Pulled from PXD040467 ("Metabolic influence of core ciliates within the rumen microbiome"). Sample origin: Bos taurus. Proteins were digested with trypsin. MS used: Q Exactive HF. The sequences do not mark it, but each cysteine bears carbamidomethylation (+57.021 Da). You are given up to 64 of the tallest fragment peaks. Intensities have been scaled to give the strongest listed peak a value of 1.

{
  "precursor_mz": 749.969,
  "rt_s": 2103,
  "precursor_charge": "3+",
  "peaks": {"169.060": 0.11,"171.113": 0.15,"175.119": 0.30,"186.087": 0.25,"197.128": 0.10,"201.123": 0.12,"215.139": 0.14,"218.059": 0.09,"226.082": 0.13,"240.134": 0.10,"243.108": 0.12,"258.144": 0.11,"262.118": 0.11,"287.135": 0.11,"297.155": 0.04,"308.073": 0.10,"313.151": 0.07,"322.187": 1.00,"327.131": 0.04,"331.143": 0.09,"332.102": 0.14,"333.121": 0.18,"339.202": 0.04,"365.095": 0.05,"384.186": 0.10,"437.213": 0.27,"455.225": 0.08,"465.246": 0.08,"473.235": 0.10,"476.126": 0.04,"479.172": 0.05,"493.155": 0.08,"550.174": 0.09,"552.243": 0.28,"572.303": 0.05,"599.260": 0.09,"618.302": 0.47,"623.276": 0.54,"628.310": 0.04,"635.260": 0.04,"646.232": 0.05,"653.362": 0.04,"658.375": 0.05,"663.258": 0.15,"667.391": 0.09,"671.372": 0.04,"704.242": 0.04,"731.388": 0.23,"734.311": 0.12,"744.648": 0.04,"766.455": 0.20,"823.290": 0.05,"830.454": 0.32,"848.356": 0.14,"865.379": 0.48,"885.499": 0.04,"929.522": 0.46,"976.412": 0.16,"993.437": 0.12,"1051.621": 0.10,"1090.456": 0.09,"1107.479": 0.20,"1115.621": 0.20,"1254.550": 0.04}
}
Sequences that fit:
- GQM[+15.9949]CGLCGNFNQNQADDFR (99%)
Modifications: oxidation on M3
Calculated monoisotopic mass: 2246.8892 Da
Intensity explained: 61%
Backbone bonds with an ion: 15 of 18
Taxon: Bos taurus
Neutral mass: 2246.885 Da
Residues whose order the peaks leave open: G1-Q2, G8-N9, N13-Q14
Peak annotations:
b2-NH3 169.06
GL internal 171.11
y1 175.12
b2 186.09
CG internal 218.06
NQ internal 243.11
NF internal 262.12
M[+15.9949]C internal 308.07
y2 322.19
CGL internal 331.14
CGN internal 332.10
b3 333.12
M[+15.9949]CG internal 365.10
y3 437.21
b4-NH3 476.13
CGNF internal 479.17
b4 493.16
b5 550.17
y4 552.24
b6-CH4SO 599.26
y5 623.28
a6 635.26
b6-NH3 646.23
b6 663.26
y6-NH3 734.31
b7 823.29
y7-NH3 848.36
y7 865.38
y8-NH3 976.41
y8 993.44
y9-NH3 1090.46
y9 1107.48
y10 1254.55